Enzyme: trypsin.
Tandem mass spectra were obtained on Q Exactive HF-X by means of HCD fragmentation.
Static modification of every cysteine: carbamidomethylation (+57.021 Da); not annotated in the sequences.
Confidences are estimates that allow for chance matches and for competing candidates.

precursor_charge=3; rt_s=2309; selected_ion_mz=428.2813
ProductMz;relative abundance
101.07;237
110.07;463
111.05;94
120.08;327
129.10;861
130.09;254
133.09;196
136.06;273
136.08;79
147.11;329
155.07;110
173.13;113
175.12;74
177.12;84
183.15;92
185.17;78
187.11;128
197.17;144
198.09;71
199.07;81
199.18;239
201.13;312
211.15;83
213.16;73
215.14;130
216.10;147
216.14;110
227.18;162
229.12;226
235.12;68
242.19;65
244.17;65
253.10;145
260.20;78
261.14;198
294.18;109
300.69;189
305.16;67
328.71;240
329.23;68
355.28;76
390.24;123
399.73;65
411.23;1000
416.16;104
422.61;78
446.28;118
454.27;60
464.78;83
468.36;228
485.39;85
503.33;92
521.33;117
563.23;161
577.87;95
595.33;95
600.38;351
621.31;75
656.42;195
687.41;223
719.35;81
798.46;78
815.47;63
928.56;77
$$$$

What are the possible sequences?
{"KLLLQSPLKDK": "very high"}

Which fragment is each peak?
- imm Q, 101.07
- y1-H2O+, 129.10
- y1-NH3+, 130.09
- y1+, 147.11
- y3-NH3++, 187.11
- b2+, 242.19
- y5++, 300.69
- b3+, 355.28
- y3+, 390.24
- y7-NH3++, 399.73
- precursor-NH3+++, 422.61
- int(PLKD), 454.27
- y8++, 464.78
- b4+, 468.36
- y4+, 503.33
- y9++, 521.33
- y10++, 577.87
- y5+, 600.38
- y6+, 687.41
- y7+, 815.47
- y8+, 928.56

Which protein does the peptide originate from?
RNA helicase transcriptional accessory protein (tex, A0A1D2LP95, Brochothrix thermosphacta), residues 308 to 318.